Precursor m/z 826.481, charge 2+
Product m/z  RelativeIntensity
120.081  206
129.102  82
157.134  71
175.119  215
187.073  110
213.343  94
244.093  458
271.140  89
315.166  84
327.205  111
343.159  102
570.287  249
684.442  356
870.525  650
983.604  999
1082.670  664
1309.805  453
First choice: DAGVNLVIWPVSLLR
Reliability: 0.99
Formula: C77H126N20O20; Theoretical neutral mass: 1650.9457 Da; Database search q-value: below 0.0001
Fragment matches: 175.119 is y_1, 187.073 is b_2, 244.093 is b_3, 271.140 is int. GVN, 315.166 is a_4, 327.205 is int. VNL, 343.159 is b_4, 570.287 is b_6, 684.442 is y_6, 870.525 is y_7, 983.604 is y_8, 1082.670 is y_9, 1309.805 is y_11

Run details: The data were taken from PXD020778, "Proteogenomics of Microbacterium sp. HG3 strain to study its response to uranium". The specimen is from Microbacterium sp. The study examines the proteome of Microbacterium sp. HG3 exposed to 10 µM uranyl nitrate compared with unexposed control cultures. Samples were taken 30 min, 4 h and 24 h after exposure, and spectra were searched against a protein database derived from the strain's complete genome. Experimental condition: strain: HG3. The digesting enzyme was trypsin. Instrument for these spectra: Q Exactive HF.